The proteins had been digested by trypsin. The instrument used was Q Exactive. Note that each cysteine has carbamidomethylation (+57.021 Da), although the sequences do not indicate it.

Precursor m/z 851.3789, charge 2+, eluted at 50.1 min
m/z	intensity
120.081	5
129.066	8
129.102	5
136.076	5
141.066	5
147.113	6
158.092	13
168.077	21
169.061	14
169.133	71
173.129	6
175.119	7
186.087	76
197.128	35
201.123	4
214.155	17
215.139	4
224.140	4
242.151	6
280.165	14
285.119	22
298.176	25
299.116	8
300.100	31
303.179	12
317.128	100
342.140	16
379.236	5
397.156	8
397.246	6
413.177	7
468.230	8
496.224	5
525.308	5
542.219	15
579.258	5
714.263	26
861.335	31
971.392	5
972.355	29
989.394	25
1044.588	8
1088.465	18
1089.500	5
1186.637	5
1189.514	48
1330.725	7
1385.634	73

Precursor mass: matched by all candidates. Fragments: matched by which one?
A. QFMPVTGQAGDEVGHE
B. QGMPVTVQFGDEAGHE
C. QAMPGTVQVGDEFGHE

B
Series b and y, matched ions: 2 for A, 12 for B and 2 for C.

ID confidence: 99%
Marked peaks: 120.081 = immonium F | 129.066 = int AG | 158.092 = a2 | 168.077 = b2-H2O | 169.061 = b2-NH3 | 169.133 = int PV-CO | 173.129 = int VT-CO | 186.087 = b2 | 197.128 = int PV | 201.123 = int VT | 280.165 = int PVT-H2O | 285.119 = y2 | 298.176 = int PVT | 299.116 = b3-H2O | 300.100 = b3-NH3 | 317.128 = b3 | 342.140 = y3 | 397.156 = b4-NH3 | 397.246 = int PVTV | 413.177 = y4 | 496.224 = b5-NH3 | 542.219 = y5 | 714.263 = y7 | 861.335 = y8 | 971.392 = y9-H2O | 989.394 = y9 | 1088.465 = y10 | 1189.514 = y11 | 1385.634 = y13